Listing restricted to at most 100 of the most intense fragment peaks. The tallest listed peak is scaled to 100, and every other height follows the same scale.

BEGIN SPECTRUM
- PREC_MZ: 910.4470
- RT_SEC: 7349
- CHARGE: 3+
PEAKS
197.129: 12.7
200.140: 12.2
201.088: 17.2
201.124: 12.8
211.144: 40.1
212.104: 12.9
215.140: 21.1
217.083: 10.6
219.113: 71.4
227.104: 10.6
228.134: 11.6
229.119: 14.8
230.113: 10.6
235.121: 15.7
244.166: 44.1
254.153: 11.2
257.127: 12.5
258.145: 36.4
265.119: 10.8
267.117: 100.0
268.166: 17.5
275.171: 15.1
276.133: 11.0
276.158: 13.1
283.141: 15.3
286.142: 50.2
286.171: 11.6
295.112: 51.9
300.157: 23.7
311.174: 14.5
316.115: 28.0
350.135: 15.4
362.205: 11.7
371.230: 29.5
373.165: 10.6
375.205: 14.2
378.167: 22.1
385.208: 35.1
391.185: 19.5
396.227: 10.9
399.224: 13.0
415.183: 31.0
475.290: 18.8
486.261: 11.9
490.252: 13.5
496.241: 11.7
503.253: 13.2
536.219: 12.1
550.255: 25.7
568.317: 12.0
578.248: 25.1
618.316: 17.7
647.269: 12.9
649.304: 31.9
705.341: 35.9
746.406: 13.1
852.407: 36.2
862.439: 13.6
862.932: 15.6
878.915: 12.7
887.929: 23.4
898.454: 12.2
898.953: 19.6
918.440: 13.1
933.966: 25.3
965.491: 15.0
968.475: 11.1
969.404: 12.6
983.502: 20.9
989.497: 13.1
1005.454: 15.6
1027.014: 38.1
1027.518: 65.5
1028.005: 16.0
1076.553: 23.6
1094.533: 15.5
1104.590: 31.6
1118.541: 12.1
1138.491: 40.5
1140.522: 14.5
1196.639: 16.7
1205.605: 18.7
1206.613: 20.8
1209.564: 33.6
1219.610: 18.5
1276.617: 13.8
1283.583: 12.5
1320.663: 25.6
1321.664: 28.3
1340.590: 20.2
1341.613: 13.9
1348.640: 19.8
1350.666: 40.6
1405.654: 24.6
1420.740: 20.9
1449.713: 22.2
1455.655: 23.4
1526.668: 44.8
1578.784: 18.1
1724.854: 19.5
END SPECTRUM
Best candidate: VAEDYVSVAAFQVMTEDKGVDLSQK
Confidence: fairly confident
Modifications: none | Molecular formula: C119H189N29O42S | Matched intensity: 29% | Measured neutral mass: 2728.319 Da
Annotation: 258.15 -> y2-NH3, 275.17 -> y2, 300.16 -> b3, 316.12 -> int(AED), 362.21 -> y3, 375.21 -> int(FQV), 378.17 -> int(DYV), 385.21 -> int(GVDL), 415.18 -> b4, 475.29 -> y4, 486.26 -> y9-H2O²⁺, 550.26 -> a5, 578.25 -> b5, 746.41 -> y7, 862.93 -> y15²⁺, 898.45 -> y16²⁺, 898.95 -> y16²⁺ M+1, 933.97 -> y17²⁺, 983.50 -> y18²⁺, 1027.01 -> y19²⁺, 1027.52 -> y19²⁺ M+1, 1076.55 -> y20²⁺, 1219.61 -> y11, 1350.67 -> y12, 1449.71 -> y13, 1724.85 -> y15

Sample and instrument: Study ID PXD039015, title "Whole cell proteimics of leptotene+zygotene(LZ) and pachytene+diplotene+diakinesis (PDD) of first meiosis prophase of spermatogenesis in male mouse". Origin (species): Mus musculus. FACS-sorted germ cells lysed in 5% SDS, reduced, alkylated, trypsin digested on S-Trap, StageTip desalted; nanoLC C18 120-min gradient, Q Exactive Plus data-dependent HCD top15, label-free quantification. Digestion enzyme: trypsin. MS/MS on Q Exactive Plus, fragmentation by HCD.